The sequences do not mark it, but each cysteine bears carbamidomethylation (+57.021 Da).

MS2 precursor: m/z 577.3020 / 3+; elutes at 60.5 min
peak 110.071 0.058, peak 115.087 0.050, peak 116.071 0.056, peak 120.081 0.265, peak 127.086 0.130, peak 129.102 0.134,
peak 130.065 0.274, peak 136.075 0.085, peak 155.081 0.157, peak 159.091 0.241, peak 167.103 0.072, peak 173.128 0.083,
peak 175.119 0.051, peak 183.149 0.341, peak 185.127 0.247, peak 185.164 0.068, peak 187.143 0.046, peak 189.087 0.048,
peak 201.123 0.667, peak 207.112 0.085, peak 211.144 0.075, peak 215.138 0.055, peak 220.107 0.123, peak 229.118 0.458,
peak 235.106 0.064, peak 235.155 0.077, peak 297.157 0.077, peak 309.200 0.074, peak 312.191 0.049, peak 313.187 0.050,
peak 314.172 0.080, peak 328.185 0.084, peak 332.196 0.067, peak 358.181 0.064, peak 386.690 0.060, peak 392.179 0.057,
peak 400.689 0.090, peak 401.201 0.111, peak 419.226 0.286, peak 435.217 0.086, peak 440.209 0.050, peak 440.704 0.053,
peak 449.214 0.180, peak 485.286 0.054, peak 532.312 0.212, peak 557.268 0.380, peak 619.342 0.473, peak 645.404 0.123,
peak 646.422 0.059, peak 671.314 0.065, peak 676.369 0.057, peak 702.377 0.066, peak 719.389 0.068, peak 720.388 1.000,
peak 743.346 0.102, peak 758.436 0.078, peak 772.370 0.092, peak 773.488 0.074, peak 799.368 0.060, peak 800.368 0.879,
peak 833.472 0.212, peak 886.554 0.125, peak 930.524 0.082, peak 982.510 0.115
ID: FR(+10.01)QDWGPITSISFR(+10.01)
Probability: 99%
PTMs: a heavy SILAC label on R2 and a heavy SILAC label on R14
Molecular formula: C67[13C]12H116N14[15N]8O21
Intensity explained: 70%
Backbone bonds with an ion: 10 of 13
Protein: WD repeat-containing protein 36 (WDR36, Q8NI36)
Location: 229-242
Species: Homo sapiens
Labelled peaks:
- y1, 185.127
- y2, 332.196
- y3, 419.226
- y4, 532.312
- y5, 619.342
- y6, 720.388
- y7, 833.472
- y8, 930.524
- b4, 557.268
- b5, 743.346
- b6, 800.368
- b6++, 400.689
- b7++, 449.214
- y6-H2O, 702.377
- b2-NH3, 297.157
- b6-NH3++, 392.179
- b7-H2O++, 440.209
- b7-NH3++, 440.704
- a6, 772.370
- internal GP-CO, 127.086
- internal GP, 155.081
- internal SI-CO, 173.128
- internal PI-CO, 183.149
- internal IT-CO, 187.143
- internal TS, 189.087
- internal SI, 201.123
- internal SF-CO, 207.112
- internal PI, 211.144
- internal IT, 215.138
- internal SF, 235.106
- internal PIT, 312.191
- F immonium, 120.081
- W immonium, 159.091

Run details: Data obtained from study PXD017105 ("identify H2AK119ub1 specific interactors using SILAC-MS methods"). The sample under study is from Homo sapiens. Conditions of this sample: strain: HEK293T; material: nuclear extract pull-down; extract: mononucleosome pull-down, in-gel digest; bait: H2AK119ub1 mononucleosome and unmodified H2A mononucleosome mixed. The sample was digested using trypsin. Fragmentation: HCD; instrument: Q Exactive.